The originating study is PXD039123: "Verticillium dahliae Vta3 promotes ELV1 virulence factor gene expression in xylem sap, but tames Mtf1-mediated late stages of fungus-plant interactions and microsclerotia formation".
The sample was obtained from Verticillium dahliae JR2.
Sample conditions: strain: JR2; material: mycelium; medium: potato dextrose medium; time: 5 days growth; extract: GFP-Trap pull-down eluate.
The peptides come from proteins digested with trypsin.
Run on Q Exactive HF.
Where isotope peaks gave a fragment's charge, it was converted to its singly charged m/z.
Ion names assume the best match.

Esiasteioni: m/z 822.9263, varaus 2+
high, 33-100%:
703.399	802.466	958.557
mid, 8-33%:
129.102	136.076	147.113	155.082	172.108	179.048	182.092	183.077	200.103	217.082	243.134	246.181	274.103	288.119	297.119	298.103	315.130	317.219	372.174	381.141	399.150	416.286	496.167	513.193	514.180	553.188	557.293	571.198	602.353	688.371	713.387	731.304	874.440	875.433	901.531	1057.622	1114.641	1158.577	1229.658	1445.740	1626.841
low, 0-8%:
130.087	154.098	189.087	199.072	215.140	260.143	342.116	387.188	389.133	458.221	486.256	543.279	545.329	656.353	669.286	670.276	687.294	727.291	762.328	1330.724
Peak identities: 129.102 y1-H2O, 130.087 y1-NH3, 147.113 y1, 172.108 a2, 182.092 b2-H2O, 183.077 b2-NH3, 189.087 internal DT-CO, 199.072 internal DT-H2O, 200.103 b2, 217.082 internal DT, 246.181 y2, 274.103 internal TDG, 288.119 internal ADT, 297.119 b3-H2O, 298.103 b3-NH3, 315.130 b3, 317.219 y3, 387.188 internal VTGE, 389.133 internal DTDG, 399.150 b4-NH3, 416.286 y4, 513.193 b5-H2O, 514.180 b5-NH3, 545.329 y5, 571.198 b6-NH3, 602.353 y6, 669.286 b7-H2O, 687.294 b7, 703.399 y7, 727.291 b8-NH3, 802.466 y8, 901.531 y9, 958.557 y10, 1057.622 y11, 1114.641 y12, 1330.724 y14, 1445.740 y15
First choice: QADTDGVGVVTGEVAVK
Assignment confidence: 0.99
Runners-up: none in contention
Modified residues: none
Intensity explained: 67%
Cleavages seen: 14 of 16
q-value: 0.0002
Protein: EF hand domain-containing protein (BJF96_g4904, A0A2J8FRU8)
Residues: 29-45
Precursor neutral mass: 1643.838 Da
Residues whose order the peaks leave open: Q1-A2, T4-D5